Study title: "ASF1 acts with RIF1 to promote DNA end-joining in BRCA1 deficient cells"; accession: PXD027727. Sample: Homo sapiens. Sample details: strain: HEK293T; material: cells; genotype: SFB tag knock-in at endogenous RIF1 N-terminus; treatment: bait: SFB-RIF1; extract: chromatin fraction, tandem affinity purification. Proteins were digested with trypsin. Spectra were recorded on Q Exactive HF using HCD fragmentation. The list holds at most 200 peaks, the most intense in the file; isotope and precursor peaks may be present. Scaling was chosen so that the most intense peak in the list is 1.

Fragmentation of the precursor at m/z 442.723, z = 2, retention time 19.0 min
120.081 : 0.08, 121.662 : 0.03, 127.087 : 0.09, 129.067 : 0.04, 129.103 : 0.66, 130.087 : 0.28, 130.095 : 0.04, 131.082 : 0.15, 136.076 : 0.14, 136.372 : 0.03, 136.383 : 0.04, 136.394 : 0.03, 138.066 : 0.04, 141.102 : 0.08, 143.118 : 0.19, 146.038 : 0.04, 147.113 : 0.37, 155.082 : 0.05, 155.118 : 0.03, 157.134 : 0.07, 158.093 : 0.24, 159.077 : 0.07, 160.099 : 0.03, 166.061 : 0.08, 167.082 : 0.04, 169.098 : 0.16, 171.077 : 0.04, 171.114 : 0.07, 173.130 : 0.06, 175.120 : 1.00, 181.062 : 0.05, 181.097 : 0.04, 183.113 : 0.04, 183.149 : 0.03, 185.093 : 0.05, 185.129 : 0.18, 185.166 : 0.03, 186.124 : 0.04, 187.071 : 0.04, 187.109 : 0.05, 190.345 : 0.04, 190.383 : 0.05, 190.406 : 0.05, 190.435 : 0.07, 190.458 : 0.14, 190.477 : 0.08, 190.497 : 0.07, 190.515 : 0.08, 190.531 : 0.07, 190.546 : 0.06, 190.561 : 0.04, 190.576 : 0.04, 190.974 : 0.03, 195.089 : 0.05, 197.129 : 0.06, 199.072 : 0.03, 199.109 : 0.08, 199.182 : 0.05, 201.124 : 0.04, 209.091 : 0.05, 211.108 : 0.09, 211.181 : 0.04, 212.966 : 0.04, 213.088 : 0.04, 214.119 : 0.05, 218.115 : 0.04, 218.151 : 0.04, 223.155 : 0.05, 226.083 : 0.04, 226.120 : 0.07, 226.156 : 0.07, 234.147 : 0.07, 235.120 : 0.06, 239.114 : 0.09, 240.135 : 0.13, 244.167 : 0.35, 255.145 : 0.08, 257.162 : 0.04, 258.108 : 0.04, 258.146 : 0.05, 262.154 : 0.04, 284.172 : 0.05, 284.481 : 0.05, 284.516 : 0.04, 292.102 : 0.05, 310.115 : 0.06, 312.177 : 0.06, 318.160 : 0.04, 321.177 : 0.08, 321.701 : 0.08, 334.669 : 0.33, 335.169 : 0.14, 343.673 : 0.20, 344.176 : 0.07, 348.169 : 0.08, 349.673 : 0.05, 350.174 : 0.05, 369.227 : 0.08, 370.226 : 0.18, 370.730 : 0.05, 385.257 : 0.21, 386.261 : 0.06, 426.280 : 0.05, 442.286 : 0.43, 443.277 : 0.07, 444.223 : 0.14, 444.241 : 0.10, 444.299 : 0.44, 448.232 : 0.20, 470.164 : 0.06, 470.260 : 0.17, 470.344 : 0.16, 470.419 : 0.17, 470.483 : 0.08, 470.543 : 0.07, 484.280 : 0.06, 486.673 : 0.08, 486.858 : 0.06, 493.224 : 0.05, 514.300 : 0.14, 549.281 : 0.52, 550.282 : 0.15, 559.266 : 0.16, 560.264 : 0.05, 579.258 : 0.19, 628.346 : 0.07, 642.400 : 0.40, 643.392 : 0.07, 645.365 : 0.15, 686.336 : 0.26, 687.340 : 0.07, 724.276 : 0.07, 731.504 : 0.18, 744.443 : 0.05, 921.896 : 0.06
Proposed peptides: {"TPHTWSR": 0.95}
Chemical formula: C39H57N13O11; Theoretical neutral mass: 883.4300 Da; Explained intensity: 24%; Bond coverage: 5 of 6; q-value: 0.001; Protein: Integrator complex subunit 7 (INTS7, Q9NVH2); Organism: Homo sapiens; Precursor neutral mass: 883.431 Da
Ions assigned: y1 175.120 | y2 262.154 | y3 448.232 | y4 549.281 | y5 686.336 | y5^2 343.673 | b2 199.109 | y1-17 158.093 | y5-18^2 334.669 | b2-18 181.097 | b3-18 318.160 | a2 171.114 | y5-18^2 M+1 335.169 | y5^2 M+1 344.176 | y4 M+1 550.282 | y5 M+1 687.340